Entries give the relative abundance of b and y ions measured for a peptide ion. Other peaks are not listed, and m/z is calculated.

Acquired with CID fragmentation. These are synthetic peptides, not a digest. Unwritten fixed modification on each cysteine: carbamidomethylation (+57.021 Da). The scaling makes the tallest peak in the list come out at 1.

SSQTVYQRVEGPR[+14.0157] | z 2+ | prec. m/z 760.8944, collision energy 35
286.187 0.020 <y2>
303.130 0.020 <b3>
343.209 0.550 <y3>
364.214 0.010 <y6(2+)>
404.178 0.070 <b4>
428.243 0.020 <y7(2+)>
472.251 0.070 <y4>
475.738 0.020 <b8(2+)>
503.246 0.040 <b5>
509.775 0.040 <y8(2+)>
559.309 0.030 <y9(2+)>
571.320 0.120 <y5>
609.833 0.070 <y10(2+)>
618.304 0.010 <b11(2+)>
666.309 0.030 <b6>
666.831 0.030 <b12(2+)>
673.862 0.050 <y11(2+)>
717.378 0.100 <y12(2+)>
727.421 0.060 <y6>
855.480 0.010 <y7>
950.469 0.120 <b8>
1018.543 0.040 <y8>
1049.537 0.080 <b9>
1117.611 0.020 <y9>
1178.580 1.000 <b10>
1218.659 0.020 <y10>
1235.601 0.070 <b11>
1332.654 0.090 <b12>
1346.718 0.010 <y11>

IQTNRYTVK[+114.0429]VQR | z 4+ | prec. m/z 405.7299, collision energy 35
175.119 0.120 <y1>
201.627 0.010 <y3(2+)>
242.150 0.160 <b2>
303.178 0.220 <y2>
307.174 0.020 <b5(2+)>
322.696 0.170 <y4(2+)>
343.198 0.020 <b3>
388.706 0.020 <b6(2+)>
422.754 0.150 <y6(2+)>
426.574 0.020 <y9(3+)>
439.230 0.020 <b7(2+)>
439.914 0.160 <b10(3+)>
460.257 1.000 <y10(3+)>
482.600 0.030 <b11(3+)>
488.764 0.070 <b8(2+)>
502.943 0.980 <y11(3+)>
582.336 0.010 <y8(2+)>
609.833 0.020 <b9(2+)>
639.357 0.010 <y9(2+)>
644.384 0.060 <y4>

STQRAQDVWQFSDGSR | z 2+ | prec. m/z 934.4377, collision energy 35
319.172 0.340 <y3>
434.199 0.020 <y4>
473.247 0.040 <b4>
521.231 0.030 <y5>
544.284 0.010 <b5>
668.300 0.080 <y6>
672.342 0.050 <b6>
787.369 1.000 <b7>
796.358 0.040 <y7>
840.398 0.030 <y14(2+)>
886.438 0.120 <b8>
890.922 0.020 <y15(2+)>
982.438 0.160 <y8>
1072.517 0.070 <b9>
1081.506 0.960 <y9>
1196.533 0.090 <y10>
1200.576 0.090 <b10>
1324.592 0.040 <y11>
1347.644 0.050 <b11>
1395.629 0.090 <y12>
1434.676 0.030 <b12>
1549.703 0.750 <b13>
1551.730 0.070 <y13>
1693.756 0.020 <b15>